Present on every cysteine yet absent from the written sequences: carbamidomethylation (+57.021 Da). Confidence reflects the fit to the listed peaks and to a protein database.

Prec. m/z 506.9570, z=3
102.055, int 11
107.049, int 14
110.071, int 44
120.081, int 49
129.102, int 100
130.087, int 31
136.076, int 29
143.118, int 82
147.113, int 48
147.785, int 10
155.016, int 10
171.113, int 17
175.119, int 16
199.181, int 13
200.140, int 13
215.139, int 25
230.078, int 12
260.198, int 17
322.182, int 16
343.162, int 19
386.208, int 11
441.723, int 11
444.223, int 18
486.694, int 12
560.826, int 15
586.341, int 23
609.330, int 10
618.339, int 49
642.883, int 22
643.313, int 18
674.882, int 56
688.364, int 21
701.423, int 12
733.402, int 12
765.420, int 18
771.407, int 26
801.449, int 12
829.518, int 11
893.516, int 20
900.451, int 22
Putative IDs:
  GLIDNIKTM[Oxidation]KEIK | 99%
Calculated monoisotopic mass: 1517.8487 Da
Matched intensity: 58%
Observed mass: 1517.849 Da
Marked peaks: 129.102 [y1-H2O], 143.118 [a2], 674.882 [y11 2+], 618.339 [y10 2+], 147.113 [y1], 130.087 [y1-NH3], 586.341 [y10-CH4SO 2+], 642.883 [y11-CH4SO 2+], 893.516 [y7], 343.162 [int(IDN)], 765.420 [y6], 171.113 [b2], 260.198 [y2], 560.826 [y9 2+], 701.423 [y6-CH4SO], 102.055 [imm. E], 829.518 [y7-CH4SO], 609.330 [b6-NH3]

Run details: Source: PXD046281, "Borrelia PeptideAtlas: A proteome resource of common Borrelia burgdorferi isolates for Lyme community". The sample derives from Borreliella burgdorferi. Recorded for this sample: run type: fraction series; strain: B31-5A4; extract: total proteome, high pH reversed-phase fractionation; fraction: fraction 3.